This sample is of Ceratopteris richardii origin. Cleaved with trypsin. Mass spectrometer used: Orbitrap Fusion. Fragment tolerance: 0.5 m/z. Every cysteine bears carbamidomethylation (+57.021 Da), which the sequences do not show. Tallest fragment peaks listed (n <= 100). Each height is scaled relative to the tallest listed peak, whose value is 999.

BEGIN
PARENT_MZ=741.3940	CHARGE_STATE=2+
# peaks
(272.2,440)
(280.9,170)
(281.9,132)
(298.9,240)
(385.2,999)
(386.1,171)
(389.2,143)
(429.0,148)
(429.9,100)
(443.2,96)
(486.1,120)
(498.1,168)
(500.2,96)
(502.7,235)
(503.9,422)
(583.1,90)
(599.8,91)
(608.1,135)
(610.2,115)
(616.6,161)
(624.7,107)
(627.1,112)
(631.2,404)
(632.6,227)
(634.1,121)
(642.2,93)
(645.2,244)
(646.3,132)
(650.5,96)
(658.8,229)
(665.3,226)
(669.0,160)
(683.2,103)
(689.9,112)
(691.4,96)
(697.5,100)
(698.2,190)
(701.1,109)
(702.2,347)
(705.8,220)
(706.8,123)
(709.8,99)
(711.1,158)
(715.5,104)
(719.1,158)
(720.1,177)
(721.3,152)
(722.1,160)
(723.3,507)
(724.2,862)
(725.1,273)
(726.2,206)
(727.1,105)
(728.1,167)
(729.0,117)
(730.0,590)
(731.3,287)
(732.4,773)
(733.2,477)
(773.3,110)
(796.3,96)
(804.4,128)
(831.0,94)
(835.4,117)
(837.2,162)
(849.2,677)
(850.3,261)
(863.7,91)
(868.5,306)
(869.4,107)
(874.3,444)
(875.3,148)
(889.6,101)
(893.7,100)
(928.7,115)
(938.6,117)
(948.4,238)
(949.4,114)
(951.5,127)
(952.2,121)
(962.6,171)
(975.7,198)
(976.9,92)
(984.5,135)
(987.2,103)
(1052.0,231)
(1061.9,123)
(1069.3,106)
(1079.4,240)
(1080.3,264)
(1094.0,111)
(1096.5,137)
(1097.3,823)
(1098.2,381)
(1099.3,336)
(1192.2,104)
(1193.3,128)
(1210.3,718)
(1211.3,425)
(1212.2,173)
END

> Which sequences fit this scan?
MSEFITQFILPR 99%

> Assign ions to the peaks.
[(272.2, "y2"), (385.2, "y3"), (386.1, "y3 iso1"), (498.1, "y4"), (608.1, "b5"), (645.2, "y5"), (646.3, "y5 iso1"), (732.4, "prec-H2O 2+"), (773.3, "y6"), (837.2, "b7"), (874.3, "y7"), (875.3, "y7 iso1"), (1079.4, "b9-H2O"), (1080.3, "b9-NH3"), (1097.3, "b9"), (1098.2, "b9 iso1"), (1210.3, "b10"), (1211.3, "b10 iso1")]

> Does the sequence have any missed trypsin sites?
Missed sites: 0.

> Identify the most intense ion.
For m/z 385.2, the assignment is y3: the last 3 residues (LPR), charge 1+.